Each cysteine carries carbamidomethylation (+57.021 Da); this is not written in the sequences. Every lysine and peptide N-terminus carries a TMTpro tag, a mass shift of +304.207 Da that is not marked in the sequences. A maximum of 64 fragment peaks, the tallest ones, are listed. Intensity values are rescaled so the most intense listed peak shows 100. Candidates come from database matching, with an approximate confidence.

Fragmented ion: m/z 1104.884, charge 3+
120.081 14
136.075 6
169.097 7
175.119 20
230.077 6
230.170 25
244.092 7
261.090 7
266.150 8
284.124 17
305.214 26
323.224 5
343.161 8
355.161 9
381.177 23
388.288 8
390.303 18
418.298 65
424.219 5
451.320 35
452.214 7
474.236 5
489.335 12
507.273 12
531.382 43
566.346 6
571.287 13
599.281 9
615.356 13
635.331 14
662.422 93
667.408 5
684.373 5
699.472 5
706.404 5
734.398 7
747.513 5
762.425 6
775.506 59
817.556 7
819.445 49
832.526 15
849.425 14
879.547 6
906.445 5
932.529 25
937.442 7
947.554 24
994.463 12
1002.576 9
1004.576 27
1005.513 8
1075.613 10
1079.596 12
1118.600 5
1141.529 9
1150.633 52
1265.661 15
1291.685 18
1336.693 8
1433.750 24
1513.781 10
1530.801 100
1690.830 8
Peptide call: IIMIGDGATDMEACPPADAFIGFGGNVIR
Match confidence: confident, 99%
PTMs: only the fixed ones
Calculated monoisotopic mass: 3311.6313 Da
Explained intensity: 78%
Bond coverage: 21 of 28
Source protein: Phosphoserine phosphatase (Psph, Q99LS3)
Protein's organism: Mus musculus
Order not fixed by the main ion series: T9-D10, M11-A13, G24-I28
Matched peaks:
175.119	y1
615.356	y6
762.425	y7
819.445	y8
932.529	y9
1079.596	y10
1150.633	y11
1265.661	y12
1336.693	y13
1433.750	y14
1530.801	y15
1690.830	y16
418.298	b1
531.382	b2
662.422	b3
775.506	b4
832.526	b5
947.554	b6
1004.576	b7
1075.613	b8
1291.685	b10
1513.781	y15-NH3
937.442	y18-NH3++
390.303	a1
747.513	a4
169.097	internal PA
230.077	internal GDG
244.092	internal DGA
261.090	internal ME
266.150	internal PPA
284.124	internal PAD
343.161	internal IGDG
355.161	internal PADA
381.177	internal PPAD
452.214	internal PPADA
599.281	internal PPADAF
120.081	immonium F
305.214	tag ion

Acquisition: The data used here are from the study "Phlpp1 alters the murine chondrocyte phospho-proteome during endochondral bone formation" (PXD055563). Sampled organism(s): Mus musculus. Conditions of this sample: material: chondrocytes; extract: total protein (unenriched); fraction: 08. The proteins were cleaved with trypsin. The mass spectrometer was Orbitrap Fusion Lumos.